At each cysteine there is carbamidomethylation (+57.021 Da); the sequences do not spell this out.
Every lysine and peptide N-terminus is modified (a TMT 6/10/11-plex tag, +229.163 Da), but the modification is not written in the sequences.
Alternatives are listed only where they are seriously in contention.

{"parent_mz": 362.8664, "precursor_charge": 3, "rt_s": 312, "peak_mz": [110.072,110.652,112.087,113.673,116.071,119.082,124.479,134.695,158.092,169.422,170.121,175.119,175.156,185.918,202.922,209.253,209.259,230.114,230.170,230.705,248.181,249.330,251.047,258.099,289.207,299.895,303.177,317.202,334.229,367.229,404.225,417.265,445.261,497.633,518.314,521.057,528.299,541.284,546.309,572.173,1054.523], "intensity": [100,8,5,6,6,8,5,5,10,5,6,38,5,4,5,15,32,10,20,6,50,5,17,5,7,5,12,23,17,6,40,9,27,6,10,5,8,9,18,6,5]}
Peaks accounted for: y1 +R = 175.119; y2 +Q = 303.177; y3 +T = 404.225; y4 +H = 541.284; b1 +S = 317.202; b2 +Q = 445.261; b3 +T = 546.309; y1-NH3 = 158.092; b3-H2O = 528.299; a1 = 289.207; a2 = 417.265; a3 = 518.314; int. QT = 230.114; H immonium = 110.072; R-NH3 immonium = 112.087; whole tag = 230.170
ID: SQTHTQR
ID confidence: secure
Mods: only the fixed ones
Precursor mass error: -0.6 ppm
Intensity explained: 59%
Bond coverage: 6 of 6
From protein: Arginine/serine-rich coiled-coil protein 2 (RSRC2, Q7L4I2)
Location: 412-418
Protein's organism: Homo sapiens
Residues whose order the peaks leave open: none

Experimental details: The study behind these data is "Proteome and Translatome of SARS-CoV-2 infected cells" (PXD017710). The biological source of the sample is Homo sapiens. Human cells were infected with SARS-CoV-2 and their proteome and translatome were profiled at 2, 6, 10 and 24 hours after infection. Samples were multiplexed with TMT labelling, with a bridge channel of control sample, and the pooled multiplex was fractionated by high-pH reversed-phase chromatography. Experimental condition: run type: fraction series; material: cells; fraction: 6. Protease for the digest: trypsin. Data were collected with HCD fragmentation on Q Exactive HF.